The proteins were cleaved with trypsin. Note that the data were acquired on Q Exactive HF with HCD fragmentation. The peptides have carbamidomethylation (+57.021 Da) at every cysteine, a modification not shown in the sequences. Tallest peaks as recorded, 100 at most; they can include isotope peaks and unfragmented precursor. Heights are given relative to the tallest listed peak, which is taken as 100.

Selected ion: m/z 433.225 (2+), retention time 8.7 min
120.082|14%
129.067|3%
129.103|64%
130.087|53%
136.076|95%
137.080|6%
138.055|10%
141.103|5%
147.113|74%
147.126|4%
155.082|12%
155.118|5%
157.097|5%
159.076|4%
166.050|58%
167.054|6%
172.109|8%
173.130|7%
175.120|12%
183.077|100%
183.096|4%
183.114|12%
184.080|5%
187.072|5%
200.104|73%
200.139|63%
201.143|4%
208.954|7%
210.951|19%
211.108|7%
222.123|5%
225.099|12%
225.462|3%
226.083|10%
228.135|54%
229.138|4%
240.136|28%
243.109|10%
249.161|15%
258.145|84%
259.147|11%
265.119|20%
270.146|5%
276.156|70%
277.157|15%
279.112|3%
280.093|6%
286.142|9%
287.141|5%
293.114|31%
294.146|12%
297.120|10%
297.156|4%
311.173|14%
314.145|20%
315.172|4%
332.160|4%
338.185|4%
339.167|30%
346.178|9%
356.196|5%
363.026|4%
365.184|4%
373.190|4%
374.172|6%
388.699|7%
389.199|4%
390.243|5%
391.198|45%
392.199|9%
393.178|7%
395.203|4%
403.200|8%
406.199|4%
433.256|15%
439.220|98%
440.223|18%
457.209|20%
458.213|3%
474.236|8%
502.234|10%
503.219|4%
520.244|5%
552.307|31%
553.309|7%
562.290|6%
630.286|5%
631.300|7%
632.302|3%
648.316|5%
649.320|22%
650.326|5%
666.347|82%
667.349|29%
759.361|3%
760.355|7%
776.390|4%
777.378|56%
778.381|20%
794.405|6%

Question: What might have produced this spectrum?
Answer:
1. AQNLYEK | 0.99

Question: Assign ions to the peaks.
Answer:
mz,ion
147.113,y1
276.156,y2
439.220,y3
552.307,y4
666.347,y5
794.405,y6
200.104,b2
314.145,b3
129.103,y1-H2O
130.087,y1-NH3
258.145,y2-H2O
649.320,y5-NH3
776.390,y6-H2O
777.378,y6-NH3
388.699,y6-H2O²⁺
183.077,b2-NH3
297.120,b3-NH3
172.109,a2
200.139,int. NL-CO
228.135,int. NL
243.109,int. QN
249.161,int. LY-CO
265.119,int. YE-CO
277.157,int. LY
293.114,int. YE
356.196,int. QNL
391.198,int. NLY
406.199,int. LYE
520.244,int. NLYE
136.076,immonium Y
137.080,immonium Y M+1
184.080,b2-NH3 M+1
201.143,int. NL-CO M+1
229.138,int. NL M+1
259.147,y2-H2O M+1
389.199,y6-H2O²⁺ M+1
392.199,int. NLY M+1
440.223,y3 M+1
553.309,y4 M+1
650.326,y5-NH3 M+1
667.349,y5 M+1
778.381,y6-NH3 M+1

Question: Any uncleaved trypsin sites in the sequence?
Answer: No missed cleavages.

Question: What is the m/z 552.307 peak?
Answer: At m/z 552.307: y4, corresponding to the last 4 residues (LYEK), charge 1+.

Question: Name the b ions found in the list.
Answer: b2 and b3.